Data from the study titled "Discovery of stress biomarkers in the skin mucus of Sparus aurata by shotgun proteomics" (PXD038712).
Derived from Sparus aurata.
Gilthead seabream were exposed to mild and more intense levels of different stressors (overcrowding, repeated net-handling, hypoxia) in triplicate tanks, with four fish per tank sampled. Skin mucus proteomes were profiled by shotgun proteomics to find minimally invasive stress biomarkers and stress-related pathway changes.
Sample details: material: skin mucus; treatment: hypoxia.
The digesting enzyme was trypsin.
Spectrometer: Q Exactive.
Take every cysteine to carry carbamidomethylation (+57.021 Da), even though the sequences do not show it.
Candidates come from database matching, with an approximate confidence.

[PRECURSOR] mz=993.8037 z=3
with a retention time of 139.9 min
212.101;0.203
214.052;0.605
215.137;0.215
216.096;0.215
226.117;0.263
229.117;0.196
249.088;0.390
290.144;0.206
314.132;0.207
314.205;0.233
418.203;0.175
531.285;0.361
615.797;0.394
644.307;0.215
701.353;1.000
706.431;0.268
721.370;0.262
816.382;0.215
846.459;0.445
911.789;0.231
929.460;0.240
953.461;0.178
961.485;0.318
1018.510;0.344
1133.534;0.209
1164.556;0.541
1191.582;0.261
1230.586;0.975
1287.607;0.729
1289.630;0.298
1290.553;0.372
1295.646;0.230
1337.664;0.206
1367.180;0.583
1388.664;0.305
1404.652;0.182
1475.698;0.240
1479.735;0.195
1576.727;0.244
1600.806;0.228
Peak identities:
- IT internal, 215.137
- y2+, 290.144
- y3+, 418.203
- y4+, 531.285
- y11++, 615.797
- y12++, 644.307
- y7+, 846.459
- y8+, 961.485
- y9+, 1018.510
- y10+, 1133.534
- y11+, 1230.586
- y12+, 1287.607
- b10+, 1290.553
- y13+, 1388.664
- y14+, 1475.698
- y15+, 1576.727
Candidate peptides:
* LSKLECDWEEITSTGPDGDTTILQDR | very high
Modifications: only the fixed ones
Elemental formula: C125H199N33O49S
Precursor error: +2.6 ppm
Intensity explained: 44%
Bonds covered: 13 of 25
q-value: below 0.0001
Precursor neutral mass: 2978.389 Da
Order taken from the database: L1-E10, T20-I22, D25-R26